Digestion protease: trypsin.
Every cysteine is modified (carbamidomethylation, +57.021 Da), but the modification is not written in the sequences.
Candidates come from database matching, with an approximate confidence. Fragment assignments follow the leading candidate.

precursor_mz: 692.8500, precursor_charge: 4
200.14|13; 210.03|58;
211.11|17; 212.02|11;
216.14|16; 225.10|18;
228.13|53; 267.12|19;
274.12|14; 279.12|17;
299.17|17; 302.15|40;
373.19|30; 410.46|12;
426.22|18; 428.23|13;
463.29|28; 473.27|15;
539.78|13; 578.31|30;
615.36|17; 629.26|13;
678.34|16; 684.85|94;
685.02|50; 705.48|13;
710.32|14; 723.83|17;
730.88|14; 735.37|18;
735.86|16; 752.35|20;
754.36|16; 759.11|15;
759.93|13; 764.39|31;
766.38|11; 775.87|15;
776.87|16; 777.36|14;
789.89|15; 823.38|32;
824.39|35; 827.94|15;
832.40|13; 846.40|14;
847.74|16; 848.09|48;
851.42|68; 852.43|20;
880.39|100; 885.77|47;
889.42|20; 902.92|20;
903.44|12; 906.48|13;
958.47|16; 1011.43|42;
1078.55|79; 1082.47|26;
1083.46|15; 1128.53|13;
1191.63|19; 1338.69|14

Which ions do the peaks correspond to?
200.14 [a2], 211.11 [b2-NH3], 228.13 [b2], 299.17 [b3], 426.22 [y7 2+], 463.29 [y4], 539.78 [y10 2+], 578.31 [y5], 735.37 [y13 2+], 752.35 [y20 3+], 764.39 [y6], 827.94 [y15 2+], 847.74 [y23 3+], 851.42 [y7], 885.77 [y24 3+], 902.92 [b17 2+], 1078.55 [y10], 1191.63 [y11], 1338.69 [y12]

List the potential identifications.
INASKNQQDDGKMFIGGLSWDTSKK (0.99)